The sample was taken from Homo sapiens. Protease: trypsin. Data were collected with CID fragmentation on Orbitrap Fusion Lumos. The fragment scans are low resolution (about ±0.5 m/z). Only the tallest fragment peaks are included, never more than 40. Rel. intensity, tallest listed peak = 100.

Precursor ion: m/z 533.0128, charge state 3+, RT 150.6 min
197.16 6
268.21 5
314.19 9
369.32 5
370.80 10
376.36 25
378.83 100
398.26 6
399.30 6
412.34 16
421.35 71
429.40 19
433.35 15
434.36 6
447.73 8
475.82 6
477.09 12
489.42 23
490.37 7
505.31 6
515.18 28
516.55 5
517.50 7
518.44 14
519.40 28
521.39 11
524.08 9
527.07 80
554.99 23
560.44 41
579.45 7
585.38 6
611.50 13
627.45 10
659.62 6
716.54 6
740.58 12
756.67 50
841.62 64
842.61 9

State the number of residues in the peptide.
Residues: 10.

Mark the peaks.
376.36 -> y1 +K[TMT6plex]; 489.42 -> y2 +I; 560.44 -> y3 +A; 659.62 -> y4 +V; 756.67 -> y5 +P; 378.83 -> y5(2+); 429.40 -> y6(2+) +T; 627.45 -> b3 +[TMT6plex]-FLH; 314.19 -> b3(2+); 740.58 -> b4 +L; 370.80 -> b4(2+); 841.62 -> b5 +T; 421.35 -> b5(2+); 519.40 -> b7(2+) +PV; 477.09 -> y7-H2O(2+); 412.34 -> b5-H2O(2+); 527.07 -> precursor-H2O(3+); 842.61 -> b5 iso1

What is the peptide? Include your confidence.
[TMT6plex]-FLHLTPVAIK[TMT6plex]
Probability: 99%

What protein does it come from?
Small ribosomal subunit protein mS35 (MRPS35, P82673), residues 111 to 120.

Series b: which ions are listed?
b3, b4, b5 and b7.